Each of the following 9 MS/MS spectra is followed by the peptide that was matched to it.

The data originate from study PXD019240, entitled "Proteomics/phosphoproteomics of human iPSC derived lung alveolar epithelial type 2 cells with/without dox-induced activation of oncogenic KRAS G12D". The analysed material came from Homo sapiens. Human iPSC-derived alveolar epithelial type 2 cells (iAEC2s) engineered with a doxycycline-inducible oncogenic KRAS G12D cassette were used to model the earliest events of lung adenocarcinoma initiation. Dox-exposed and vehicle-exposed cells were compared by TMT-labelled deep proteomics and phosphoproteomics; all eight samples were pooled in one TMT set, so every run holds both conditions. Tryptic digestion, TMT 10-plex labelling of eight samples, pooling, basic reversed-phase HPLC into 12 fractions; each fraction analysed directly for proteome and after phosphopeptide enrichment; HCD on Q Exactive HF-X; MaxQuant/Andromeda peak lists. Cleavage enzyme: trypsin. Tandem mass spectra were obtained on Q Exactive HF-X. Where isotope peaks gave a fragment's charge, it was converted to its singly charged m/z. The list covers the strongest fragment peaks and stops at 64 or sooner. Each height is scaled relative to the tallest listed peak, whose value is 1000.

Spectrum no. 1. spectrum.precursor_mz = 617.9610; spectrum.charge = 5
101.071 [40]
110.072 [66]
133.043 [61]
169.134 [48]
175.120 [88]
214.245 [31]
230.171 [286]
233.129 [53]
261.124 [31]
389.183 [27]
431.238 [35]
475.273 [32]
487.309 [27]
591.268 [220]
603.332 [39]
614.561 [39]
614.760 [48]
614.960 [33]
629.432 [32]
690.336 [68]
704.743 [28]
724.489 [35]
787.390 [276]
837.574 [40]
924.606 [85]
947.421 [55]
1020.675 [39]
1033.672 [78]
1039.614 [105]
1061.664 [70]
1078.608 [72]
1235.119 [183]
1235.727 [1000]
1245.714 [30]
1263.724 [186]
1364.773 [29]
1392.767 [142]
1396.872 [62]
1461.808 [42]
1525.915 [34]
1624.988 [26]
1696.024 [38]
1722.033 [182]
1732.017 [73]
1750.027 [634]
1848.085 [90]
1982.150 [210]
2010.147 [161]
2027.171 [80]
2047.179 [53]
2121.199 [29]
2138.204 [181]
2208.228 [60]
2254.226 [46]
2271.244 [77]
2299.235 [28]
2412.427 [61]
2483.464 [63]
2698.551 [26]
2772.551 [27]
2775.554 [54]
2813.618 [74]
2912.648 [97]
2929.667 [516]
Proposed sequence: [+229.1629]-SASQAGSK[+229.1629]SQAVEK[+229.1629]PPSEK[+229.1629]PR [probable]
Theoretical neutral mass: 3084.7703 Da
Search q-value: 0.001
Order not shown by the fragments: S1-A2, G6-Q10, P15-E18, K19-P20
Marked peaks: Imm-Q (101.071), y1 (175.120), intact tag (230.171), b3 (475.273), b4 (603.332), precursor-NH3⁵⁺ (614.561), precursor-NH3⁵⁺ M+1 (614.760), precursor-NH3⁵⁺ M+2 (614.960), y3 (629.432), y7 (1039.614), y8 (1396.872), b11 (1461.808), y9 (1525.915), y10 (1624.988), y11 (1696.024), b14 (2047.179), y16 (2412.427), y17 (2483.464), y19 (2698.551)

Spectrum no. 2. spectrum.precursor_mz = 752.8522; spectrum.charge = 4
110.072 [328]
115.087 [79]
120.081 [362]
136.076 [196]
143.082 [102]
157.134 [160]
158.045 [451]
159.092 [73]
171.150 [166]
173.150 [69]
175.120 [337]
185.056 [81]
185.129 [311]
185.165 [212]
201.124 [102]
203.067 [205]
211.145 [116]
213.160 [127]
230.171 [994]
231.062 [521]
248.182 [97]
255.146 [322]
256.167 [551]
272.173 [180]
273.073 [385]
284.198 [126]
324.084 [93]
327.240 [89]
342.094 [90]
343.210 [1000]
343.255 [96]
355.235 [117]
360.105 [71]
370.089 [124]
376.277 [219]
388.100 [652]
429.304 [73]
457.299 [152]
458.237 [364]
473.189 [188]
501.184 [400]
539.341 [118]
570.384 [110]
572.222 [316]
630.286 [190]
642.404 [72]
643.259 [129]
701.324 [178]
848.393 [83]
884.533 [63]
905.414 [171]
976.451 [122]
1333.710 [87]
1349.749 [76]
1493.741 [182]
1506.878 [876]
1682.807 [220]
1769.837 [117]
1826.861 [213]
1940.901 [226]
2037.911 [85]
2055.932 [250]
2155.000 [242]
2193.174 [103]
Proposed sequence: [+42.0106]-DDDIAALVVDNGSGMC[+57.0215]K[+229.1629]AGFAGDDAPR [confident]
Theoretical neutral mass: 3007.3854 Da
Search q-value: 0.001
Order not shown by the fragments: L7-M15, G22-D23
Marked peaks: AA-CO internal (115.087), Imm-F (120.081), AA internal (143.082), IA-CO internal (157.134), b1 (158.045), y1 (175.120), IA internal (185.129), LV-CO internal (185.165), DD-CO internal (203.067), LV internal (213.160), intact tag (230.171), DD internal (231.062), y2-NH3 (255.146), IAA internal (256.167), y2 (272.173), b2 (273.073), ALV internal (284.198), y3 (343.210), AALV internal (355.235), a3 (360.105), b3-H2O (370.089), b3 (388.100), K[+229.1629]A internal (429.304), y4 (458.237), a4 (473.189), b4 (501.184), b5 (572.222), y6 (630.286), b6 (643.259), y7 (701.324), y8 (848.393), y9 (905.414), y10 (976.451), y11 (1333.710), y12 (1493.741), y18-NH3 (2037.911)

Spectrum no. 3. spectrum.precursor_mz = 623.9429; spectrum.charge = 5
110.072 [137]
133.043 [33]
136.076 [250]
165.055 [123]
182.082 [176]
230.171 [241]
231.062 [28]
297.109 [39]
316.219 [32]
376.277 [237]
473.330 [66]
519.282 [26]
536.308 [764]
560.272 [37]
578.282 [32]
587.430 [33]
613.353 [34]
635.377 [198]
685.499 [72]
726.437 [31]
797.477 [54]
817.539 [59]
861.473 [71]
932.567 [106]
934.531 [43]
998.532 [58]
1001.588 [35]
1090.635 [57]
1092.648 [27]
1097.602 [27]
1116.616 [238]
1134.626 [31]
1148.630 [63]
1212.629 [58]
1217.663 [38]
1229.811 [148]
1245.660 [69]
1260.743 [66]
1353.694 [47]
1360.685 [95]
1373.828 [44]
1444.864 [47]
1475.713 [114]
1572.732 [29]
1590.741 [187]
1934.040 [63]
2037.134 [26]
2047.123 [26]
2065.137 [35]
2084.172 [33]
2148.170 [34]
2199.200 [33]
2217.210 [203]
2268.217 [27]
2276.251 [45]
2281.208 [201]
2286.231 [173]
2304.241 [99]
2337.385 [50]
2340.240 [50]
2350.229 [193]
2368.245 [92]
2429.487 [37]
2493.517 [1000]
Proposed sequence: [+229.1629]-NM[+15.9949]SVIAHVDHGK[+229.1629]STLTDSLVC[+57.0215]K[+229.1629] [confident]
Theoretical neutral mass: 3114.6774 Da
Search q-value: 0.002
Order not shown by the fragments: N1-S3, V4-A6, H10-L15, T16-D17
Marked peaks: Imm-H (110.072), Imm-C(cam) (133.043), intact tag (230.171), a1 (316.219), y1 (376.277), y2-NH3 (519.282), y2 (536.308), b3-H2O (560.272), b3 (578.282), b4-CH4SO (613.353), y3 (635.377), b5-CH4SO (726.437), b6-CH4SO (797.477), b6 (861.473), b7-CH4SO (934.531), b7 (998.532), b8 (1097.602), b9-CH4SO (1148.630), b9 (1212.629), b14-H2O (1934.040), a15 (2037.134), b15-H2O (2047.123), b15 (2065.137), b16-H2O (2148.170), b17-CH4SO (2217.210), b17 (2281.208), b18-CH4SO (2304.241), a18 (2340.240), b18-H2O (2350.229), b18 (2368.245)

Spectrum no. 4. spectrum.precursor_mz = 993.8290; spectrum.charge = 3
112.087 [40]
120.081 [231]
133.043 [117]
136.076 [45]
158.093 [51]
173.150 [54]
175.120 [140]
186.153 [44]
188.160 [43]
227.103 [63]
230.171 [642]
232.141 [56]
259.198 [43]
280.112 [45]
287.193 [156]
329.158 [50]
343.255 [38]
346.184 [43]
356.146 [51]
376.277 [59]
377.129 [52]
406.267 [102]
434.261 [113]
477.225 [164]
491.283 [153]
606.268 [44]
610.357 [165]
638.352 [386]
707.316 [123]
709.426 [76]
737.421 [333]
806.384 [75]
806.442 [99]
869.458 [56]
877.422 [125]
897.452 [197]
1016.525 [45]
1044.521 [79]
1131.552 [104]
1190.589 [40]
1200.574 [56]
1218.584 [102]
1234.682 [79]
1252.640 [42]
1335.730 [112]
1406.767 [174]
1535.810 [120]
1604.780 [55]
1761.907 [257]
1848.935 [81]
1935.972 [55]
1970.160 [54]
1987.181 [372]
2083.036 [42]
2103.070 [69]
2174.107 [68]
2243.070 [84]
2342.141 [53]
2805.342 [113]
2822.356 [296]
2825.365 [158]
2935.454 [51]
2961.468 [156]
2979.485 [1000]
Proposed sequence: [+229.1629]-GFGFVC[+57.0215]FSSPEEATK[+229.1629]AVTEMNGR [confident]
Theoretical neutral mass: 2978.4672 Da
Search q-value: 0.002
Order not shown by the fragments: P10-E11
Marked peaks: Imm-R-NH3 (112.087), Imm-F (120.081), Imm-C(cam) (133.043), y1-NH3 (158.093), y1 (175.120), PE internal (227.103), intact tag (230.171), y2 (232.141), a1 (259.198), b1 (287.193), y3-NH3 (329.158), y3 (346.184), PEE internal (356.146), a2 (406.267), b2 (434.261), y4 (477.225), b3 (491.283), y5 (606.268), a4 (610.357), b4 (638.352), y6 (707.316), a5 (709.426), b5 (737.421), y7 (806.384), a6 (869.458), y8 (877.422), b6 (897.452), a7 (1016.525), b7 (1044.521), b8 (1131.552), a9 (1190.589), b9-H2O (1200.574), b9 (1218.584), y9 (1234.682), y10 (1335.730), y11 (1406.767), y12 (1535.810), y14 (1761.907), y15 (1848.935), y16 (1935.972), y17 (2083.036), b15 (2103.070), b16 (2174.107), y18 (2243.070), y19 (2342.141), precursor (2979.485)

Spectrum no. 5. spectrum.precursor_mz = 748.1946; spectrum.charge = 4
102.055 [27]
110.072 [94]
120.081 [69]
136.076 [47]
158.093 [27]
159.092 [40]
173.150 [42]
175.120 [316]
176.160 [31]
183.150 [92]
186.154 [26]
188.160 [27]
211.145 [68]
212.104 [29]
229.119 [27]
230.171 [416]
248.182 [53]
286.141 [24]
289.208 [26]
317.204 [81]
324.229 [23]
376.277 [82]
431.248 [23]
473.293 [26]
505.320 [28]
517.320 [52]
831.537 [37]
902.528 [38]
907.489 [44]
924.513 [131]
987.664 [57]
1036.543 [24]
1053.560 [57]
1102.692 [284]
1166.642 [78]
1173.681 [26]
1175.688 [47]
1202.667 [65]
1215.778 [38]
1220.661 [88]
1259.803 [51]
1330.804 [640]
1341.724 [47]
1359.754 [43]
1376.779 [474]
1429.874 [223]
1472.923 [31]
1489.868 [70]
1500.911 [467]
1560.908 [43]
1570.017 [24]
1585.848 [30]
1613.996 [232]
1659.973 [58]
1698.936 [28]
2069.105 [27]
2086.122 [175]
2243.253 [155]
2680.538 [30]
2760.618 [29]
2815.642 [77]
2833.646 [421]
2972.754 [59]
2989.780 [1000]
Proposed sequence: [+229.1629]-SVTLK[+229.1629]DLDVALPIIENYK[+229.1629]DR [confident]
Theoretical neutral mass: 2988.7468 Da
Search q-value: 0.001
Order not shown by the fragments: V2-T3, L4-K5, P12-I13, N16-D19
Marked peaks: Imm-E (102.055), Imm-Y (136.076), y1-NH3 (158.093), y1 (175.120), LP-CO internal (183.150), LP internal (211.145), DL internal (229.119), intact tag (230.171), DVA internal (286.141), a1 (289.208), b1 (317.204), LPI internal (324.229), K[+229.1629]D internal (473.293), b3 (517.320), y5-NH3 (907.489), y5 (924.513), b5 (987.664), y6 (1053.560), b6 (1102.692), y7 (1166.642), b7 (1215.778), b8 (1330.804), y9-NH3 (1359.754), y9 (1376.779), b9 (1429.874), a10 (1472.923), y10 (1489.868), b10 (1500.911), y11 (1560.908), b11 (1613.996), y12 (1659.973), b19 (2815.642), precursor (2989.780)

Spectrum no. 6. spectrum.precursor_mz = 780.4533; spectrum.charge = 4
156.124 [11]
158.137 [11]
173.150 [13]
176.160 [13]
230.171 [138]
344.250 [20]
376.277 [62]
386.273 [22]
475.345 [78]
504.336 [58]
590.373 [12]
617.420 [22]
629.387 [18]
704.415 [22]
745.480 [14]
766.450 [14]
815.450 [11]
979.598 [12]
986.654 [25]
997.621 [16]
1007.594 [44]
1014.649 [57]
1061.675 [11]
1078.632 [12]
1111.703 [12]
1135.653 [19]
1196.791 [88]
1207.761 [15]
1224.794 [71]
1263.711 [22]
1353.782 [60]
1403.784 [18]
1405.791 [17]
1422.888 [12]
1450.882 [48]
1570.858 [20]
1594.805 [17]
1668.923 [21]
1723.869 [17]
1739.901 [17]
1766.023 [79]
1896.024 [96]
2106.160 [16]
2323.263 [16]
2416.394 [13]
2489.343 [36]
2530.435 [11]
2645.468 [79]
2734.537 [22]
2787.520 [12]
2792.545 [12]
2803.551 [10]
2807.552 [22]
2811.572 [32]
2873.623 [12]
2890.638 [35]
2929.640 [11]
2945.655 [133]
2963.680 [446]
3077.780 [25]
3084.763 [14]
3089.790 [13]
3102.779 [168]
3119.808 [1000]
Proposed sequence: [+229.1629]-RSPSK[+229.1629]PLPEVTDEYK[+229.1629]NDVK[+229.1629] [confident]
Theoretical neutral mass: 3117.7845 Da
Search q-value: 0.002
Order not shown by the fragments: S2-K5, P8-E9, V10-D12, E13-Y14
Marked peaks: intact tag (230.171), y1 (376.277), b1 (386.273), y2 (475.345), y3 (590.373), y4 (704.415), a5 (986.654), b5-NH3 (997.621), b5 (1014.649), y5 (1061.675), b6 (1111.703), a7 (1196.791), b7-NH3 (1207.761), b7 (1224.794), y7 (1353.782), a9 (1422.888), b9 (1450.882), y10 (1668.923), b12 (1766.023)

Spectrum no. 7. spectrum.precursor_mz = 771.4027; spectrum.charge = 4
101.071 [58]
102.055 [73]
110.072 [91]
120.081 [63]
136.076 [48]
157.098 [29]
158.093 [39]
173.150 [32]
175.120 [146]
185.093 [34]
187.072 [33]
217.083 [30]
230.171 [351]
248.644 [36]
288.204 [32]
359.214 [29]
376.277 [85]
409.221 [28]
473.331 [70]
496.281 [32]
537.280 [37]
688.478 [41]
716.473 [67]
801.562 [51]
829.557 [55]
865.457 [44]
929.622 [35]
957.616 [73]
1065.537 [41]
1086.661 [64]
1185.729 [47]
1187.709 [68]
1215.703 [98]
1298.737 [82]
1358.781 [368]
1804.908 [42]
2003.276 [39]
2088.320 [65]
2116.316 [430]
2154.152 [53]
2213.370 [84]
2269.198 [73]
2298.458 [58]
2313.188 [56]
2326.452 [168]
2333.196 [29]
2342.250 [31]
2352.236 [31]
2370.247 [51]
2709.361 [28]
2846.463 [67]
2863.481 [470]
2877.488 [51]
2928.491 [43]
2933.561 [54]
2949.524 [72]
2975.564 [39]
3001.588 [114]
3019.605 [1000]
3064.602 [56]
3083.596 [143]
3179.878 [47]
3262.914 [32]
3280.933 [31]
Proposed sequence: [+229.1629]-EK[+229.1629]LQEEM[+15.9949]LQREEAENTLQSFR [probable]
Theoretical neutral mass: 3081.5807 Da
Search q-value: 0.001
Order not shown by the fragments: M7-E12, A13-E14, N15-L17, S19-F20
Marked peaks: Imm-Q (101.071), Imm-E (102.055), Imm-F (120.081), y1-NH3 (158.093), y1 (175.120), intact tag (230.171), b1 (359.214), y3 (409.221), y4 (537.280), a2 (688.478), b2 (716.473), a3 (801.562), b3 (829.557), y7 (865.457), a4 (929.622), b4 (957.616), y9 (1065.537), b5 (1086.661), a6 (1187.709), b6 (1215.703), b7-CH4SO (1298.737), b14-CH4SO (2154.152)

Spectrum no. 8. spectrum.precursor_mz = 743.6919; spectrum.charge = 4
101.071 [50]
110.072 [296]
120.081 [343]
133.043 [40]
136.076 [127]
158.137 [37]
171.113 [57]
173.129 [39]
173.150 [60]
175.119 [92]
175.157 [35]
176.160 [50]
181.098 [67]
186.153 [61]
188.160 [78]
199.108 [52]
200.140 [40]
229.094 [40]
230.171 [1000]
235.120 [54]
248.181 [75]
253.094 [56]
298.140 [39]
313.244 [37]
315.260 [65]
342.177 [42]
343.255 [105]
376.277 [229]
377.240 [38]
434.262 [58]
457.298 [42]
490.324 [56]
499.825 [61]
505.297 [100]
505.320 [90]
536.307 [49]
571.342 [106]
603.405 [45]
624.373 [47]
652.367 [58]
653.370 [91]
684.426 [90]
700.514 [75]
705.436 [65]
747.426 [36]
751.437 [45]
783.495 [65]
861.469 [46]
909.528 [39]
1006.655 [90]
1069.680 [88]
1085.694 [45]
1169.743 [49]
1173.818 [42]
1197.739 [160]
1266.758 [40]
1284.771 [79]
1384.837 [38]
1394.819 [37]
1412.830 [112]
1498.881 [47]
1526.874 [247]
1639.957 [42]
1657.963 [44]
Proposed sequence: [+229.1629]-LNNLVLFDK[+229.1629]ATYDK[+229.1629]LC[+57.0215]K[+229.1629] [confident]
Theoretical neutral mass: 2970.7388 Da
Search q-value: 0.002
Order not shown by the fragments: L6-D13, K14-L15
Marked peaks: Imm-F (120.081), Imm-C(cam) (133.043), Imm-Y (136.076), intact tag (230.171), a1 (315.260), NNL internal (342.177), b1 (343.255), y1 (376.277), b2 (457.298), y2 (536.307), b3 (571.342), b4 (684.426), b5 (783.495), y4 (1006.655)

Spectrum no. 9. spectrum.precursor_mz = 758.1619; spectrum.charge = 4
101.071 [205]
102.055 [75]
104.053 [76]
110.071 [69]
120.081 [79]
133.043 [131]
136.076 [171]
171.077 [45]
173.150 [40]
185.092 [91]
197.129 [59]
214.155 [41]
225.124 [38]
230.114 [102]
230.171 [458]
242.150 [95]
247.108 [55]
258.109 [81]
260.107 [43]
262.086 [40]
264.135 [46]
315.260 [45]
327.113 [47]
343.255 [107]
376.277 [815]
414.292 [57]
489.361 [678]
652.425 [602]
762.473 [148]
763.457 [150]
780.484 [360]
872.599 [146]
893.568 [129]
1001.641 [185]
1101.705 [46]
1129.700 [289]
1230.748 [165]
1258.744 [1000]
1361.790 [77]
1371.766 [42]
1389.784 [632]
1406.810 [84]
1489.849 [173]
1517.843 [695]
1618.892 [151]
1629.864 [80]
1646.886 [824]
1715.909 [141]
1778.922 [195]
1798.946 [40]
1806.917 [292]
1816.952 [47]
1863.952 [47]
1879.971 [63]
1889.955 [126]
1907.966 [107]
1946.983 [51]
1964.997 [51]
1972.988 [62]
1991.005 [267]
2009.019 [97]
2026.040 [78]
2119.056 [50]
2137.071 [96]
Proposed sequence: [+229.1629]-LATK[+229.1629]EQEMQEC[+57.0215]TTQIQYLK[+229.1629] [confident]
Theoretical neutral mass: 3028.6182 Da
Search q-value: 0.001
Order not shown by the fragments: T3-K4
Marked peaks: Imm-Q (101.071), Imm-E (102.055), Imm-M (104.053), Imm-C(cam) (133.043), Imm-Y (136.076), QI-CO internal (214.155), TQ internal (230.114), intact tag (230.171), QI internal (242.150), EQ internal (258.109), MQ internal (260.107), C[+57.0215]T internal (262.086), a1 (315.260), b1 (343.255), y1 (376.277), b2 (414.292), y2 (489.361), y3 (652.425), y4-H2O (762.473), y4-NH3 (763.457), y4 (780.484), b4 (872.599), y5 (893.568), b5 (1001.641), a6 (1101.705), b6 (1129.700), a7 (1230.748), b7 (1258.744), a8 (1361.790), b8-H2O (1371.766), b8 (1389.784), a9 (1489.849), b9 (1517.843), a10 (1618.892), b10-NH3 (1629.864), b10 (1646.886), a11 (1778.922), b11 (1806.917), a12 (1879.971), b12-H2O (1889.955), b12 (1907.966), b13-H2O (1991.005), b13 (2009.019), b14-H2O (2119.056), b14 (2137.071)